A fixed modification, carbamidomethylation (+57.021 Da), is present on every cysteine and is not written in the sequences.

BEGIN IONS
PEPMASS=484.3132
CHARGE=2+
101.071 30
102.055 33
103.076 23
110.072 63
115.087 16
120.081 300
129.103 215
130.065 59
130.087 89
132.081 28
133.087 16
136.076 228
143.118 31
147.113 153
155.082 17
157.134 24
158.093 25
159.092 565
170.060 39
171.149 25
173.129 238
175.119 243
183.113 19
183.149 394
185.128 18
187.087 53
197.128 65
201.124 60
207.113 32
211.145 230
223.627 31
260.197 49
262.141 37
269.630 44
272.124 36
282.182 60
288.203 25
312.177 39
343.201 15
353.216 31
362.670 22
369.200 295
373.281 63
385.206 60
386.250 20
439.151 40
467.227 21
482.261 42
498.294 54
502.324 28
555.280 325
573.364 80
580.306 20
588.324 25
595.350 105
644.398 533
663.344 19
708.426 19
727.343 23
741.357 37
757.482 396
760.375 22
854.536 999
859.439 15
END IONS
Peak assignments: {"y1 +K": 147.11, "y2 +L": 260.20, "y3 +L": 373.28, "y4 +E": 502.32, "y5 +A": 573.36, "y6 +A": 644.40, "y7 +L": 757.48, "y8 +P": 854.54, "b2 +IP": 211.15, "b6": 595.35, "b7 +L": 708.43, "y1-H2O": 129.10, "y1-NH3": 130.09, "a2": 183.15, "internal-LA-CO": 157.13, "internal-LA": 185.13, "internal-AAE": 272.12, "internal-PLA": 282.18, "internal-PLAA": 353.22, "internal-LAAE": 385.21, "internal-PLAAE": 482.26, "imm(E)": 102.06}
Possible peptides:
  IPLAAELLK (confidence 99%)
Molecular formula: C46H82N10O12 | Theoretical neutral mass: 966.6114 Da | Precursor error: +0.5 ppm | Cleavages seen: 8 of 8 | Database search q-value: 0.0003

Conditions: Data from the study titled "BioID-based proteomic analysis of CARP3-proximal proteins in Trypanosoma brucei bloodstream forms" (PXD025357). The sample is from Trypanosoma brucei. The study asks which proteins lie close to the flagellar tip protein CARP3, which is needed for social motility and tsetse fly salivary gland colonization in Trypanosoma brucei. Sample details: material: cells; time: bloodstream form. Digestion enzyme: trypsin. Mass spectrometer used: Q Exactive. The software merged each recognised isotope cluster into one peak at charge 1.